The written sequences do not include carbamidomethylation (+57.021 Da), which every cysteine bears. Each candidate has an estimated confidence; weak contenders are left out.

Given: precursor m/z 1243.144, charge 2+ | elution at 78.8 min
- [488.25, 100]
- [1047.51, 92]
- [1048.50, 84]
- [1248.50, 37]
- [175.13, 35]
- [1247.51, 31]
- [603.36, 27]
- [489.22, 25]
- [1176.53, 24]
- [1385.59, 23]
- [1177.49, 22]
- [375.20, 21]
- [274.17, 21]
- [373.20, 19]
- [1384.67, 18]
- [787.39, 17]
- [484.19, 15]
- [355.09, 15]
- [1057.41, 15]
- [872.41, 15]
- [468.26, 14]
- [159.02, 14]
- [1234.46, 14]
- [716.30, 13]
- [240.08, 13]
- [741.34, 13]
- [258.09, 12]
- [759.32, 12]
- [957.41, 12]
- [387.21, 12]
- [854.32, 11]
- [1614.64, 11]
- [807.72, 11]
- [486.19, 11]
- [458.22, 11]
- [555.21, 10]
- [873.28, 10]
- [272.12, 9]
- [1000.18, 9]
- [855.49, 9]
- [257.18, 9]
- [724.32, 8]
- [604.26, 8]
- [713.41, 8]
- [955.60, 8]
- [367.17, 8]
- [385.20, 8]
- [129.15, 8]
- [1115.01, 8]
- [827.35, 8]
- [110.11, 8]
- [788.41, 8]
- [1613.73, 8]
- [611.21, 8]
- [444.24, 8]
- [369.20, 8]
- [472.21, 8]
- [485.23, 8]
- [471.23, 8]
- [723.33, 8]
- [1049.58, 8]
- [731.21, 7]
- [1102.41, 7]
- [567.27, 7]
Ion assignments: imm(H) at 110.11, imm(W) at 159.02, y(1) at 175.13, b(2)-18 at 240.08, y(2)-17 at 257.18, b(2) at 258.09, y(2) at 274.17, b(3)-18 at 355.09, b(3) at 373.20, y(3) at 375.20, a(4) at 458.22, b(4)-18 at 468.26, y(4)-17 at 471.23, b(4) at 486.19, y(4) at 488.25, y(4) isotope at 489.22, b(5)-18 at 555.21, y(5) at 603.36, y(5) isotope at 604.26, y(6) at 716.30, a(6) at 731.21, b(6)-18 at 741.34, b(6) at 759.32, y(7) at 787.39, y(7) isotope at 788.41, b(7)-18 at 854.32, b(7) at 872.41, b(7) isotope at 873.28, y(16)^2+ at 957.41, y(9) at 1047.51, y(19)^2+ at 1115.01, y(10) at 1176.53, y(10) isotope at 1177.49, y(11) at 1247.51, y(12) at 1384.67, y(14) at 1613.73
Proposed sequence: EKDLSWITQHAEPYAIDITVR
Probability: 0.99
PTMs: none; Elemental formula: C112H173N29O35; Explained intensity: 65%; Backbone bonds with an ion: 17 of 20; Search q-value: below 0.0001; Neutral mass: 2484.273 Da; Order taken from the database: E1-K2, T8-Q9, P13-Y14

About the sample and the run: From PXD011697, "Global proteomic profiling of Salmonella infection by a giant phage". The sample originates from Salmonella phage SPN3US. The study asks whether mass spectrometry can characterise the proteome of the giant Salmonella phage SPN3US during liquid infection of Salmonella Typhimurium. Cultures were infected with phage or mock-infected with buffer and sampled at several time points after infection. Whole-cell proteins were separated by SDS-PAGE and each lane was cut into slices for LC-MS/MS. Sample conditions: material: cells; medium: M9CA medium with glucose. The protease here was trypsin. The mass spectrometer used for acquisition was Orbitrap Fusion Lumos. Fragments were measured at unit resolution, so match them within 0.5 m/z.